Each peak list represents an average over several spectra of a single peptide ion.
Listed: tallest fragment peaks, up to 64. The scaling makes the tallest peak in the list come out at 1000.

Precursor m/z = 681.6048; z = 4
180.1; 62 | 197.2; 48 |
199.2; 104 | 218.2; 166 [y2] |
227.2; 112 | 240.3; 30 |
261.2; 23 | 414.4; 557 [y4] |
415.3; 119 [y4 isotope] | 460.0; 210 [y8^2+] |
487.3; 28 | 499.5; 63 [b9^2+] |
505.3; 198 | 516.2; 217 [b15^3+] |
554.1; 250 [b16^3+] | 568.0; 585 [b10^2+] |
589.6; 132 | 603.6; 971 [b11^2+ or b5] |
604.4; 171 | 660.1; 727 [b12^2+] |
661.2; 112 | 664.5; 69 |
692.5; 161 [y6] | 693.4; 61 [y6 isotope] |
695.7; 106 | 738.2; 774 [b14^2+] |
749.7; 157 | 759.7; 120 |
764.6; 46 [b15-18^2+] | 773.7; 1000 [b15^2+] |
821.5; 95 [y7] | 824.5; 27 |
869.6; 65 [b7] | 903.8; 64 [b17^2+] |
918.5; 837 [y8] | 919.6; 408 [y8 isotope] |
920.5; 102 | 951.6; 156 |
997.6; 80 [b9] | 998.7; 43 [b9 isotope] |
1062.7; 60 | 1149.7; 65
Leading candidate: RLVAYHEAGHALVGALM[Oxidation]PEYDPVAK
Match confidence: 99%
Also possible: n/a
Formula: C123H191N33O35S; Explained intensity: 80%; Backbone bonds with an ion: 12 of 24

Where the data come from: Material from Zea mays was analysed. Precursors were fragmented using HCD. Fragments were measured at unit resolution, so match them within 0.5 m/z.